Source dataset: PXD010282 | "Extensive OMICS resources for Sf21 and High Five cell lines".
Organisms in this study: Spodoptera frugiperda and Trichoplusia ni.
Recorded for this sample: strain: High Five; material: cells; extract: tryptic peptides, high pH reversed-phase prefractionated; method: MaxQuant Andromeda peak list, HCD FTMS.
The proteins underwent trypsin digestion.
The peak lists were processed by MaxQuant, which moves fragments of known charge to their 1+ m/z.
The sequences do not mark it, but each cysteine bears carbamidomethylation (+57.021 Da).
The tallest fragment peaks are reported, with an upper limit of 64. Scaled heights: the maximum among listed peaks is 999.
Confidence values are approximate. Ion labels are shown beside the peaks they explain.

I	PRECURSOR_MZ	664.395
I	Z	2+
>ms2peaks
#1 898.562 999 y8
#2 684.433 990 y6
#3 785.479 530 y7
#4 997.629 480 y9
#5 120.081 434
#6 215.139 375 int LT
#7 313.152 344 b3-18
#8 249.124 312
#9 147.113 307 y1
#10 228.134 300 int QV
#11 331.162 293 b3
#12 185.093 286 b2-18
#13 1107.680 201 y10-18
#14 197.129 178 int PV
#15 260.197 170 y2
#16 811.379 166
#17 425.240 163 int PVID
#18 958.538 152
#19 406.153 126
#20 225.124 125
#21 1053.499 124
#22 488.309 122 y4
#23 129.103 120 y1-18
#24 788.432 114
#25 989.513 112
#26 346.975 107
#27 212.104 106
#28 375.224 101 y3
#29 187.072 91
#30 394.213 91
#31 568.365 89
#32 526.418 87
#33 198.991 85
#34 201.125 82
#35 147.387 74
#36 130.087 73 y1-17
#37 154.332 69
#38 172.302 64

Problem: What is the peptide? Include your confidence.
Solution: {"TTQVLTPVIDLK": "99%"}

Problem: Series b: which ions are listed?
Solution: b3.

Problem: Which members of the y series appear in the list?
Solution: y1, y2, y3, y4, y6, y7, y8 and y9.

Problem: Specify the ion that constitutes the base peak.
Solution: The identity of the m/z 898.562 peak is y8: the last 8 residues (LTPVIDLK), charge 1+.